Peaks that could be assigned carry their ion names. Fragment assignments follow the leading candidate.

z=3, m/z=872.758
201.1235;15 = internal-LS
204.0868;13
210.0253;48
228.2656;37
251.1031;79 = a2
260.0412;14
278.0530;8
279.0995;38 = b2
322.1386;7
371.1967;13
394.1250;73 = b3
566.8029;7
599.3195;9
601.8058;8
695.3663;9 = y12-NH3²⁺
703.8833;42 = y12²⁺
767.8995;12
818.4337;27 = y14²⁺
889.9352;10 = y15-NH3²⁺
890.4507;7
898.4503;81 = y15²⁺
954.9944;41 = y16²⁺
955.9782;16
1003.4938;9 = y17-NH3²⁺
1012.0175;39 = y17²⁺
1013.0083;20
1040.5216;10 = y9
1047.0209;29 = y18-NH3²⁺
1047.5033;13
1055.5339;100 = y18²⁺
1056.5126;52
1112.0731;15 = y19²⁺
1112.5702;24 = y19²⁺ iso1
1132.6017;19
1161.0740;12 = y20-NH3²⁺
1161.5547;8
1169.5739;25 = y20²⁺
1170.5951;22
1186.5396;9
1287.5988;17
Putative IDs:
1) DYDLSNIC(cam)TQPIRIEEVSGNHR (90%)
PTMs: carbamidomethylation on C8 | Share of listed intensity explained: 65% | Cleavages seen: 9 of 21 | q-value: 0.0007 | Precursor neutral mass: 2615.252 Da

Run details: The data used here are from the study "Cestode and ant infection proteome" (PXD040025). The sample material stems from Temnothorax nylanderi. Haemolymph in ammonium bicarbonate, reduced (DTT), alkylated (iodoacetamide), LysC/trypsin digested, C18 StageTip; nanoLC 50 cm C18, 90 min gradient, Orbitrap Exploris 480 Top20 DDA with HCD. Cleavage enzyme: trypsin. Fragmentation | HCD.